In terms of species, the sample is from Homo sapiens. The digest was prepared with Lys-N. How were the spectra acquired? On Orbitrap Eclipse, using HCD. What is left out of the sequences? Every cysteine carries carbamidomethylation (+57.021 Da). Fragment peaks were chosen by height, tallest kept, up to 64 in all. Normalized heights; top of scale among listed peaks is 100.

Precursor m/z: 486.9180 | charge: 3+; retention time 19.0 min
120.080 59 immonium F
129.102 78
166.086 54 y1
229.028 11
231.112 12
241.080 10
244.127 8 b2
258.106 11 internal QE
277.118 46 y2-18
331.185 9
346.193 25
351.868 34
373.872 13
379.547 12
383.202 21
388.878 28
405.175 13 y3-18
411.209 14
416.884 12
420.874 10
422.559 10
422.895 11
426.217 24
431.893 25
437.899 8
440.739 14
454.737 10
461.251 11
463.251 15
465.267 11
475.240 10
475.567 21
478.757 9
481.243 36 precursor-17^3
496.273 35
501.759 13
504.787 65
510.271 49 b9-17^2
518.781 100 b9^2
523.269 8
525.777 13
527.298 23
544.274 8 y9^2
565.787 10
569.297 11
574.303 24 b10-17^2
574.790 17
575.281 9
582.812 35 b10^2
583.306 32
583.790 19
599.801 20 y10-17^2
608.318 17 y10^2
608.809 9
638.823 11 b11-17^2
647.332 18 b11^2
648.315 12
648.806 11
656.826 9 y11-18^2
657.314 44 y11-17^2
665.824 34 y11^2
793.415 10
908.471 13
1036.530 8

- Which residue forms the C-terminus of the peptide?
  The residue is phenylalanine (F).

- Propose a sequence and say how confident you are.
  KDKSGRLNHQEF (prob. 0.99)

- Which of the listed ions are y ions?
  y1, y9, y10 and y11.

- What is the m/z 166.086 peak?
  m/z 166.086 represents y1, namely the last residue (F), charge 1+.